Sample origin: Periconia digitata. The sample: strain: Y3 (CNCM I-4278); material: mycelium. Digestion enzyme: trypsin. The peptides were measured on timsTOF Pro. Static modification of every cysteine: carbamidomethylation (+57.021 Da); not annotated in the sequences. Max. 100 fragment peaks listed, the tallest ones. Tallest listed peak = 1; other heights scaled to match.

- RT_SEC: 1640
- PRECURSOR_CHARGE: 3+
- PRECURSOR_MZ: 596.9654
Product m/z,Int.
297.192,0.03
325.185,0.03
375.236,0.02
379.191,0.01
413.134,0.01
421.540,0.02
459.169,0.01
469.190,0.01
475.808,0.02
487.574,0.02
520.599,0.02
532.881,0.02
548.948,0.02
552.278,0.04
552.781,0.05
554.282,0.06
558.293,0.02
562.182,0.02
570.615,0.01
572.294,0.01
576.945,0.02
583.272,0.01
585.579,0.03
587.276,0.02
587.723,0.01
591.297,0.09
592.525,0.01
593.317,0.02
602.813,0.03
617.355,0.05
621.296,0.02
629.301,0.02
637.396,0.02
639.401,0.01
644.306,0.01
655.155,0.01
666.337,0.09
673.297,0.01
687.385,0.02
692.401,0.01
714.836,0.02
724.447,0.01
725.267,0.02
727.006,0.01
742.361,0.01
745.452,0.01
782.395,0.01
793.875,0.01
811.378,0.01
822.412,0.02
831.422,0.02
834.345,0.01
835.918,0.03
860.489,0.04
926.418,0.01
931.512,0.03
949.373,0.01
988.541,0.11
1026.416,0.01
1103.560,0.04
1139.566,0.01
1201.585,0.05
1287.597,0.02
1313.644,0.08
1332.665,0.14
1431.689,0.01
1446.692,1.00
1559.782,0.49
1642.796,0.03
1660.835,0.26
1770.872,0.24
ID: GATLDEVDGADKLESIR
P(correct): 0.99
Mods: none
Molecular formula: C74H125N21O30
Monoisotopic mass: 1787.8901 Da
Error: -8.8 ppm
Intensity explained: 70%
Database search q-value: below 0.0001
Protein's organism: Periconia digitata
Residues whose order the peaks leave open: G1-A2, L13-E14, S15-R17
Peak labels:
- 325.19: b4-H2O
- 375.24: y3
- 459.17: int DEVD
- 520.60: y14+++
- 552.28: y10++
- 552.78: y10++ isotope
- 554.28: y15+++
- 587.28: b6
- 591.30: prec-NH3+++
- 593.32: y11-NH3++
- 617.36: y5
- 666.34: y12++
- 714.84: y13-H2O++
- 742.36: b15-H2O++
- 745.45: y6
- 822.41: y15-NH3++
- 860.49: y7
- 931.51: y8
- 988.54: y9
- 1026.42: b11-H2O
- 1103.56: y10
- 1313.64: y12-H2O
- 1446.69: y13
- 1559.78: y14
- 1642.80: y15-H2O
- 1660.84: y15